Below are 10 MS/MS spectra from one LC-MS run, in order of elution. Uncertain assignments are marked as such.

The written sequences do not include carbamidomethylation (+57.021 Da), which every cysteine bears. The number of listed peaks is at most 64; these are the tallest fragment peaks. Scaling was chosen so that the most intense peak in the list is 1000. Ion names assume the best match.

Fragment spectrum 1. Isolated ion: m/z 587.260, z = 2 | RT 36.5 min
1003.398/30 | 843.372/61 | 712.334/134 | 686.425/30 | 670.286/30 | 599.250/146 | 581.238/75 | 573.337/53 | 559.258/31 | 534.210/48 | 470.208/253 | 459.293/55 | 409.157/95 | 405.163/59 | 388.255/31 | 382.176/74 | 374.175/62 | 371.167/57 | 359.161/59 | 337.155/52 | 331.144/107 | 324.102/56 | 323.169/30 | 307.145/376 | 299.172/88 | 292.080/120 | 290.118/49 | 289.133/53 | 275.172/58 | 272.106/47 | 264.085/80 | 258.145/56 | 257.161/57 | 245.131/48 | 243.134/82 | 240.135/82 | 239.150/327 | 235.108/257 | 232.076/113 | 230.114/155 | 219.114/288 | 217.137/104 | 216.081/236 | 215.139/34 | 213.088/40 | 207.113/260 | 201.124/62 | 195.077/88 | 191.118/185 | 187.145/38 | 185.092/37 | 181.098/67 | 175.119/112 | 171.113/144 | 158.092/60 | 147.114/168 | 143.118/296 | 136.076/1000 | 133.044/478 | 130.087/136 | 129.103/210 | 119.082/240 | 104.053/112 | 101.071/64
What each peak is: 136.076 imm. Y; 133.044 imm. C(cam); 307.145 y2; 143.118 a2; 470.208 y3; 129.103 y1-H2O; 147.114 y1; 599.250 y4; 171.113 b2; 130.087 y1-NH3; 712.334 y5; 104.053 imm. M; 331.144 b3; 581.238 y4-H2O; 374.175 int MIE; 843.372 y6; 405.163 int CMI; 289.133 y2-H2O; 290.118 y2-NH3; 534.210 int CMIE; 1003.398 y7
Likeliest peptide: VACMIEYCK, 99%
PTMs: only the fixed ones | Chemical formula: C49H80N12O15S3

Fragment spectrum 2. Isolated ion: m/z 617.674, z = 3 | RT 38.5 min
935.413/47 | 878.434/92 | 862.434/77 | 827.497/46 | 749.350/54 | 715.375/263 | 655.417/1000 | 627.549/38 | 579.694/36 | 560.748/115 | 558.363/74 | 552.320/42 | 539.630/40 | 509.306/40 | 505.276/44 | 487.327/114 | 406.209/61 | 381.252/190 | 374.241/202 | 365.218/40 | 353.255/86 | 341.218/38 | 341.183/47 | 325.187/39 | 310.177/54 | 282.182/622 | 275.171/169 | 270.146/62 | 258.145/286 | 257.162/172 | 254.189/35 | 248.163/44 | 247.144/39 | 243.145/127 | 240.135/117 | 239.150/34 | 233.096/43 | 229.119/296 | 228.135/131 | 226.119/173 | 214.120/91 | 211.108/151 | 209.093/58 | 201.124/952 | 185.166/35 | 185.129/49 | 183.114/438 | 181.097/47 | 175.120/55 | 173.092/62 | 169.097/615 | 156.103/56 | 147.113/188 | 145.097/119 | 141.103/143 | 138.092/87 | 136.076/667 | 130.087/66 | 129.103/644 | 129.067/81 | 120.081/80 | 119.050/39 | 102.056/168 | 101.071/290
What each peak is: 655.417 y6; 201.124 a2; 136.076 imm. Y; 129.103 y1-H2O; 282.182 int PAI; 169.097 int PA; 229.119 b2; 101.071 imm. Q; 258.145 y2-NH3; 715.375 b6-H2O; 374.241 y3; 381.252 int PAIV; 147.113 y1; 257.162 y2-H2O; 275.171 y2; 102.056 a1; 211.108 b2-H2O; 141.103 int PA-CO; 228.135 int VQ; 243.145 int NK; 145.097 int AT-CO; 487.327 y4; 878.434 b7-H2O; 214.120 int VN; 138.092 y2++; 558.363 y5; 130.087 y1-NH3; 173.092 int AT; 270.146 int ATP; 406.209 int NKY; 310.177 b3-H2O; 185.129 int AI; 341.183 int ATPA; 827.497 y8; 505.276 int VNKY; 552.320 b5-H2O; 509.306 int PAIVQ; 341.218 int IVQ
Likeliest peptide: EVVNKYYQATPAIVQK, 99%
PTMs: none | Chemical formula: C85H135N21O25

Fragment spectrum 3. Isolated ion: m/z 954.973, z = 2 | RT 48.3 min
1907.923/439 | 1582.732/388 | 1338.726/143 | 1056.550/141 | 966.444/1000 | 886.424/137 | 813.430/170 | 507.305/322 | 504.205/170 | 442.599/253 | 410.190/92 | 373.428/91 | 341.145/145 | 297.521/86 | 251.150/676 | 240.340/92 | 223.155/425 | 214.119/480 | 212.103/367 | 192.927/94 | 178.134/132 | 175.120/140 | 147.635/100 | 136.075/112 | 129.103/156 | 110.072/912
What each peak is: 966.444 y8; 214.119 b3; 1582.732 y13; 507.305 y4; 341.145 int PNE; 175.120 y1; 136.075 imm. Y
Likeliest peptide: GGVIPNEYIPSCDKGFR, 90%
PTMs: only the fixed ones | Chemical formula: C84H129N23O26S

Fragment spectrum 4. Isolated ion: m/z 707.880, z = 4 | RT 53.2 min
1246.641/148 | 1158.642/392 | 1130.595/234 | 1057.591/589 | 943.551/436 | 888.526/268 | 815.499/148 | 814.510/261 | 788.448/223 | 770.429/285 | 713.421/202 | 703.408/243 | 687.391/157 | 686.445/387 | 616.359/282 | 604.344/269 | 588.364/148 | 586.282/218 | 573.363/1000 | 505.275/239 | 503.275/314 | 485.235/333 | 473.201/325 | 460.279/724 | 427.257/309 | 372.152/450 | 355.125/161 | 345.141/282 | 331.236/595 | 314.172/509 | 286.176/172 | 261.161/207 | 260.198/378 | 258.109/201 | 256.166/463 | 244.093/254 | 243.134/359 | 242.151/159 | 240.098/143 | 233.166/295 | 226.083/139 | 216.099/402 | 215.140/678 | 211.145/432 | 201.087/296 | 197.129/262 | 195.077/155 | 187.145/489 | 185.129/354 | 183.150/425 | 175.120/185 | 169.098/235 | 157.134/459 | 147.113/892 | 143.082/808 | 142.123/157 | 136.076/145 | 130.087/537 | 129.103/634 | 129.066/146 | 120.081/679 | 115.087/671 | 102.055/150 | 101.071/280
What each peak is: 120.081 imm. F; 243.134 b4-H2O++; 503.275 b4; 770.429 b7-H2O; 616.359 b5; 101.071 imm. Q; 604.344 y6; 888.526 y9; 703.408 y7; 505.275 y5; 1130.595 b10; 788.448 b7; 175.120 y1; 687.391 b6; 102.055 imm. E; 588.364 a5; 1246.641 y12
Likeliest peptide: RAFQLATINDPILEENDGKVVSTAAR, 90%
PTMs: none | Chemical formula: C122H202N36O41
Another precursor seems to contribute: AALTNEQIIEAIK, charge 2, m/z 707.40; its peaks: 143.082 b2; 147.113 y1; 256.166 b3; 260.198 y2; 331.236 y3; 460.279 y4; 573.363 y5; 686.445 y6; 814.510 y7; 943.551 y8; 1057.591 y9; 1158.642 y10

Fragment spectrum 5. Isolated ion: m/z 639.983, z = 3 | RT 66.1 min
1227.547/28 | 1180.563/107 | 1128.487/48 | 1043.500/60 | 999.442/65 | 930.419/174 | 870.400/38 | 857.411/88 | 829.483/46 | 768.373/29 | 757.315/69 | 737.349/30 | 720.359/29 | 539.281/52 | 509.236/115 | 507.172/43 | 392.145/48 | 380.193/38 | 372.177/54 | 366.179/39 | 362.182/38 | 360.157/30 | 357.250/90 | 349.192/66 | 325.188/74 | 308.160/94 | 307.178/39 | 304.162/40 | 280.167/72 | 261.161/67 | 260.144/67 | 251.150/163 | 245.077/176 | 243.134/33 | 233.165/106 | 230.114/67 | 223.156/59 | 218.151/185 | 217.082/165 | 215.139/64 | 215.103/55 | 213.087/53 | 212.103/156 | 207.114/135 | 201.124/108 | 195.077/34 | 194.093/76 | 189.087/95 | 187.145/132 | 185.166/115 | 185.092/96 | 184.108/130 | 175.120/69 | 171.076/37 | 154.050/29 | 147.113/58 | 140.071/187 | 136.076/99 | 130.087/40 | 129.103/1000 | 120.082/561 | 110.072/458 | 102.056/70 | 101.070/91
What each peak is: 120.082 imm. F; 110.072 imm. H; 218.151 y2; 930.419 b8-H2O; 212.103 b2-H2O; 509.236 int HLEE; 201.124 y2-NH3; 1180.563 b10-H2O; 101.070 a1; 857.411 y7; 325.188 b3-H2O; 102.056 imm. E; 230.114 b2; 349.192 y3; 1043.500 b9-H2O; 372.177 int LEE; 213.087 b2-NH3; 539.281 b5-H2O; 392.145 int DEF; 507.172 int DEFD; 366.179 int DIH; 380.193 int HLE; 362.182 int HLE-H2O; 720.359 y6
Likeliest peptide: QTLVDEFDIHLEEMKA, 90%
PTMs: none | Chemical formula: C84H132N20O29S

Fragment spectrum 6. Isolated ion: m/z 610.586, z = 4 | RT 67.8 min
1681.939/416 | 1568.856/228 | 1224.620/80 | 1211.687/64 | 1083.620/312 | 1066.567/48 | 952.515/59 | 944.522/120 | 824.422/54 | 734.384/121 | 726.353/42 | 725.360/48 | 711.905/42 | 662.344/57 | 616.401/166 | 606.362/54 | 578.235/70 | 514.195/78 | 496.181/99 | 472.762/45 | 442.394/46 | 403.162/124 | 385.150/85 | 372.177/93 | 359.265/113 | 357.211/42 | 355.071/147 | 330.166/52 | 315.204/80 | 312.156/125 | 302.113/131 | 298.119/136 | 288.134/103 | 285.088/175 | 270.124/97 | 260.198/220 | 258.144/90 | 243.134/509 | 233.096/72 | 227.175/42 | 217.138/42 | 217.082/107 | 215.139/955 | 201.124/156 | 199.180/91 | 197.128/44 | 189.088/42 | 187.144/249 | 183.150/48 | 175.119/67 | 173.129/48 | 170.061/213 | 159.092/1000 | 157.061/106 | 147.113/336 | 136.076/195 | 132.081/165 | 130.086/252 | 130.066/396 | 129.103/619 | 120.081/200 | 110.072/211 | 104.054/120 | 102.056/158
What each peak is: 159.092 imm. W; 215.139 a2; 129.103 y1-H2O; 243.134 b2; 1681.939 y16; 147.113 y1; 1083.620 y11; 130.086 y1-NH3; 1568.856 y15; 260.198 y2; 110.072 imm. H; 616.401 y6; 102.056 imm. E; 201.124 int VT; 302.113 int WD; 312.156 int DTI-H2O; 403.162 int WDT; 359.265 y3; 217.082 int DT; 372.177 int IEE; 199.180 int II-CO; 258.144 int VTG; 385.150 int WDT-H2O; 1211.687 y12; 606.362 y12++; 330.166 int DTI; 173.129 int VT-CO; 189.088 int DT-CO; 711.905 y14-NH3++; 357.211 int EVK; 227.175 int II
Likeliest peptide: IEWDTIIEEVKGSSHVTGVVLK, 90%
PTMs: none | Chemical formula: C110H179N27O35

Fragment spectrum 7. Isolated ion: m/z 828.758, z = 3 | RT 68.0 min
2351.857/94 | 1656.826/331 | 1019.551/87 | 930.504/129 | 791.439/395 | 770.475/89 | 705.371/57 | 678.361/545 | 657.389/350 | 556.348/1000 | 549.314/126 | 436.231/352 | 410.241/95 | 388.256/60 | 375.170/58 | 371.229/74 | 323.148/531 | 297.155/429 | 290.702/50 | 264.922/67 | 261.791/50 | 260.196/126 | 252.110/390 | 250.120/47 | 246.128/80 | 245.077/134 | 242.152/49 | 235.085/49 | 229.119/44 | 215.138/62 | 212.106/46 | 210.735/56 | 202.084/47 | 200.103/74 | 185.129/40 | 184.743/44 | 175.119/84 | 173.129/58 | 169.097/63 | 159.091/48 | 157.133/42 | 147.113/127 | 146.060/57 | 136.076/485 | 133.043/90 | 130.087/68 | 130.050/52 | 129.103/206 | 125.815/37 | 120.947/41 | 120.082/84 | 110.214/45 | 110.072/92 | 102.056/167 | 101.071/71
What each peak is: 556.348 y5; 678.361 b6; 323.148 b3; 136.076 imm. Y; 297.155 int PAQ; 791.439 b7; 252.110 b2; 436.231 b4; 657.389 y6; 129.103 y1-H2O; 102.056 imm. E; 245.077 int DE; 930.504 y8; 147.113 y1; 260.196 y2; 549.314 b5; 410.241 int PAQL; 110.072 imm. H; 133.043 imm. C(cam); 770.475 y7; 1019.551 b9; 371.229 y3-NH3; 200.103 int AQ; 101.071 imm. Q; 130.087 y1-NH3; 169.097 int PA; 215.138 int LT; 388.256 y3; 375.170 int CLT; 242.152 int QL; 235.085 b2-NH3; 229.119 int LD; 157.133 int AI-CO; 185.129 int AI
Likeliest peptide: NHAILELLDEENYCLTPAQLK, 99%
PTMs: only the fixed ones | Chemical formula: C109H174N28O36S

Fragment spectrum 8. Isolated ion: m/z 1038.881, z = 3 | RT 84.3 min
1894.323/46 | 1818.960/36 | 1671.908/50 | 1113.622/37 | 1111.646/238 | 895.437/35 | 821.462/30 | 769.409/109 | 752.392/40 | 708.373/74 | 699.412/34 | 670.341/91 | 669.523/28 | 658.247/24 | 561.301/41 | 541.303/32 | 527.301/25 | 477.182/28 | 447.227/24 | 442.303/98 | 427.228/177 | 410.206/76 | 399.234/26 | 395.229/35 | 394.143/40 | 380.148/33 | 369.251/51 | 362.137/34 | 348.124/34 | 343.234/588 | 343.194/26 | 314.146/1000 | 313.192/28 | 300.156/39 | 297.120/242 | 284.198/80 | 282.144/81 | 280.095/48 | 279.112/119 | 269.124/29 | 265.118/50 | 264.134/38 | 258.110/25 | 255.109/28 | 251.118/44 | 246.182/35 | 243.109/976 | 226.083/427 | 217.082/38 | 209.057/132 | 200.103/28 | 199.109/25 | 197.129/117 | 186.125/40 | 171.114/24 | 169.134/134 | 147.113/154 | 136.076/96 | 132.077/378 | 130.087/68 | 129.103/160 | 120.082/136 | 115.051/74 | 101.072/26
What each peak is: 314.146 b3; 243.109 b2; 343.234 y3; 226.083 b2-NH3; 297.120 b3-NH3; 1111.646 y10; 427.228 b4; 129.103 y1-H2O; 147.113 y1; 120.082 imm. F; 169.134 int VP-CO; 197.129 int VP; 442.303 y4; 136.076 imm. Y; 670.341 int PTTIQE; 282.144 int PTT-H2O; 284.198 int ALV; 410.206 b4-NH3; 130.087 y1-NH3; 265.118 int TY; 394.143 int FMD; 186.125 int GK; 300.156 int PTT; 217.082 int DT; 246.182 y2; 348.124 int MDT; 362.137 int DTY-H2O; 380.148 int DTY; 541.303 int PTTIQ; 200.103 int QA; 101.072 imm. Q; 399.234 a4; 258.110 int QE; 199.109 int PT; 171.114 int PT-CO
Likeliest peptide: NQALVFMDTYIFGKDFLPTTIQEVPVK, 90%
PTMs: none | Chemical formula: C146H224N32O41S

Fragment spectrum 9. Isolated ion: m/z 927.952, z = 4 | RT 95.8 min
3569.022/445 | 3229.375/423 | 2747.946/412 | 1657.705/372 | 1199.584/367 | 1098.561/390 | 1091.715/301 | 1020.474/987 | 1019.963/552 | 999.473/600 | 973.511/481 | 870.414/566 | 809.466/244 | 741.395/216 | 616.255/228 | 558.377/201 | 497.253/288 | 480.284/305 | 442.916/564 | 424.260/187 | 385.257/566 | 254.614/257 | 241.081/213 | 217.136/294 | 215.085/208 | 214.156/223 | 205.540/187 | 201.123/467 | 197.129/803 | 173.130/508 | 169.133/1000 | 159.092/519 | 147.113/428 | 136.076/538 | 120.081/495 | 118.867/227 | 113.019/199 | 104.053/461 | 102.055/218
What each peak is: 999.473 y8; 136.076 imm. Y; 159.092 imm. W; 120.081 imm. F; 104.053 imm. M; 147.113 y1; 1098.561 y9; 1199.584 y10; 480.284 y4; 497.253 int PVWN; 102.055 imm. E; 741.395 y6; 424.260 b5
Likeliest peptide: AGVPVWNGLTDDFHPTQMLADIMTVEENFGYLK, 60%

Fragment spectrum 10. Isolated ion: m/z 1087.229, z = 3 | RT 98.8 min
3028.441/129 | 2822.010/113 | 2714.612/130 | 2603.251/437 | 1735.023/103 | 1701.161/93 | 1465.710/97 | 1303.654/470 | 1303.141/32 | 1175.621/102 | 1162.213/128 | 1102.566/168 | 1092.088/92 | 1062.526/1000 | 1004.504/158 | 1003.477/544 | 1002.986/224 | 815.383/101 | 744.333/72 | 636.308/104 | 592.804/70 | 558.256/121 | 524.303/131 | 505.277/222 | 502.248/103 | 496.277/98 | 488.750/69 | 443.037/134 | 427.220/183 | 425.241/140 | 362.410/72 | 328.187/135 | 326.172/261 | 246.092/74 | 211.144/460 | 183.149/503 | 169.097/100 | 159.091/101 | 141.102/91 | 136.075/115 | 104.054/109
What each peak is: 1062.526 y9; 1003.477 b9; 183.149 int PL-CO; 1303.654 y12; 211.144 int PL; 326.172 int PLD; 505.277 y4; 427.220 int PLSE; 1102.566 b10; 425.241 int PLDV; 328.187 int LDV; 558.256 int PLSEM; 136.075 imm. Y; 104.054 imm. M; 636.308 y5; 1175.621 y10; 159.091 imm. W; 169.097 b2; 496.277 b5; 141.102 a2; 246.092 int MN
Likeliest peptide: APLDVVMNYVLPIMGGGTGAGAIPLSEMWATK, 90%
PTMs: none | Chemical formula: C147H235N35O42S3

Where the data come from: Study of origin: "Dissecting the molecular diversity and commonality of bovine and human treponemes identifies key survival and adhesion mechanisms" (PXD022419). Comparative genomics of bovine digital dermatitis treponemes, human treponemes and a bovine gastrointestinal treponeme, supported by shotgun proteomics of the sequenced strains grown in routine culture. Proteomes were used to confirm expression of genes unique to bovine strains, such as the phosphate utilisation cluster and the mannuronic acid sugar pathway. Conditions of this sample: material: cell pellet. Enzyme used for proteolysis: trypsin. Acquired on Q Exactive.